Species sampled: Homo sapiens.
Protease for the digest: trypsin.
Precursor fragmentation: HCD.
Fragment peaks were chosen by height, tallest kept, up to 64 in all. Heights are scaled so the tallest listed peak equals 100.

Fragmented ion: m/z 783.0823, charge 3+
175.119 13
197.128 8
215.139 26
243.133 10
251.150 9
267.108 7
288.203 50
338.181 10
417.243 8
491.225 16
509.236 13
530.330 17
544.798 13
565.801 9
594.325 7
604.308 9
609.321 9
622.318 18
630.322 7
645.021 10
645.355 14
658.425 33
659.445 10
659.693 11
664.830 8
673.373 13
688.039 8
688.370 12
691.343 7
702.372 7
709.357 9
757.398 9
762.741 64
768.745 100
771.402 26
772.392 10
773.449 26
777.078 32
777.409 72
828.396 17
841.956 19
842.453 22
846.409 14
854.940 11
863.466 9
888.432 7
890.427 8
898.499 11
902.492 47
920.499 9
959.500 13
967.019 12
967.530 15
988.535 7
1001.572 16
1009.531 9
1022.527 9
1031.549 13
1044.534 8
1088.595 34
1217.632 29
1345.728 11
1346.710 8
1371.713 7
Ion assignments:
175.119 y(1)
288.203 y(2)
417.243 y(3)
530.330 y(4)
658.425 y(5)
773.449 y(6)
902.492 y(7)
1001.572 y(8)
1088.595 y(9)
544.798 y(9)^2
1217.632 y(10)
609.321 y(10)^2
863.466 y(14)^2
988.535 y(16)^2
702.372 y(17)^3
243.133 b(2)
509.236 b(4)
622.318 b(5)
709.357 b(6)
846.409 b(7)
959.500 b(8)
565.801 b(9)^2
630.322 b(10)^2
1371.713 y(11)-NH3
854.940 y(14)-NH3^2
1044.534 y(17)-NH3^2
491.225 b(4)-H2O
604.308 b(5)-H2O
691.343 b(6)-H2O
828.396 b(7)-H2O
664.830 b(11)-H2O^2
215.139 a(2)
594.325 a(5)
777.078 p-H2O^3
777.409 p-NH3^3
251.150 internal HL
267.108 internal EH
338.181 internal HLS
Top candidate: ELEHLSHIK[Carbamyl]ESVEDKLELR
Confidence: almost certain
Close rivals: none
Elemental formula: C101H167N29O35
Error: +3.0 ppm
Organism: Homo sapiens
Precursor neutral mass: 2346.225 Da
Order not shown by the fragments: E1-L2